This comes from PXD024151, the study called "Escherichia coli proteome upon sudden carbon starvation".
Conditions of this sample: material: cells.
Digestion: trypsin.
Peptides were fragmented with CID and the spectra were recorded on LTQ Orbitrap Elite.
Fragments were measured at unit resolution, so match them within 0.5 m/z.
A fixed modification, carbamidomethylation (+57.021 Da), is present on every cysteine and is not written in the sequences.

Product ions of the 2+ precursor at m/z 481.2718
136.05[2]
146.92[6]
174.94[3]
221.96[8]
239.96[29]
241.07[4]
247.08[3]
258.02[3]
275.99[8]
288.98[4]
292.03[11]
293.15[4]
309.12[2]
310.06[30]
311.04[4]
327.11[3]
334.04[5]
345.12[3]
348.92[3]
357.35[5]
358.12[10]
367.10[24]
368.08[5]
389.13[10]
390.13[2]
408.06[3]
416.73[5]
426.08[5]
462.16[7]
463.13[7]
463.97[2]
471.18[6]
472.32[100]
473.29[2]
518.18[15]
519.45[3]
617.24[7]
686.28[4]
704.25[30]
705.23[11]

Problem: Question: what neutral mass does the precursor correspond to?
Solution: Result 960.529 Da; calc: (m/z − 1.00728) × 2.

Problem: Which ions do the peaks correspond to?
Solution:
- y1, 174.94
- b2-H2O, 239.96
- y2, 275.99
- y5(2+), 309.12
- b3-H2O, 327.11
- b3, 345.12
- y3, 389.13
- y3+i, 390.13
- y7(2+), 416.73
- b4-H2O, 426.08
- p-H2O(2+), 472.32
- y4, 518.18
- y5, 617.24
- y6, 704.25
- y6+i, 705.23

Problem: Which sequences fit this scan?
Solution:
  EKSVELTR (prob. 99%)

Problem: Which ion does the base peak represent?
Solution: m/z 472.32: p-H2O(2+), the whole peptide after loss of water.

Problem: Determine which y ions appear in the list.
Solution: y1, y2, y3, y4, y5, y6 and y7.

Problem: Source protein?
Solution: Acetyl-coenzyme A carboxylase carboxyl transferase subunit alpha (accA, P0ABD6), residues 45 to 52.